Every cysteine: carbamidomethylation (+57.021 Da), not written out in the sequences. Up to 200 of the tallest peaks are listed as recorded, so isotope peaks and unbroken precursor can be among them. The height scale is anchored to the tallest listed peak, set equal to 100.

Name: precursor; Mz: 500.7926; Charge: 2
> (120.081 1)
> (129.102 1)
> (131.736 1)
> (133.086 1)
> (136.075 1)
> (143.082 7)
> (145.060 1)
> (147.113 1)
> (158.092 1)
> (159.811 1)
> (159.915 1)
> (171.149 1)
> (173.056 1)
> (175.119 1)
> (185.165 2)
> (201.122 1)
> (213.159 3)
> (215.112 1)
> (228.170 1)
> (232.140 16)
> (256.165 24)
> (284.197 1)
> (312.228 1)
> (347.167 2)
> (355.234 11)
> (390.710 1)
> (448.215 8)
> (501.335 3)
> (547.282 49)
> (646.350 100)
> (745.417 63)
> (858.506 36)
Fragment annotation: 646.350 = y6, 745.417 = y7, 547.282 = y5, 858.506 = y8, 256.165 = b2, 232.140 = y2, 355.234 = b3, 448.215 = y4, 143.082 = b1, 213.159 = int LV, 185.165 = int LV-CO, 347.167 = y3, 228.170 = a2, 312.228 = int LVV, 175.119 = y1, 173.056 = int DG, 158.092 = y1-NH3, 201.122 = int VT, 215.112 = y2-NH3, 145.060 = int DG-CO
Best hit: [+43.0058]-VLVVVTDGR (85%)
Elemental formula: C43H77N13O14 | Calculated mass: 999.5713 Da | Share of listed intensity explained: 97% | Bond coverage: 8 of 8 | Protein: Collagen alpha-1(XII) chain (COL12A1, Q99715) | Residues: 2428-2436 | Precursor neutral mass: 999.571 Da

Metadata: Species of origin: Homo sapiens. Experimental condition: clinical group: ovarian cancer metastasis; extract: ECM enrichment, urea solubilization, trypsin digest. Digested with trypsin. Tandem mass spectra were obtained on Q Exactive.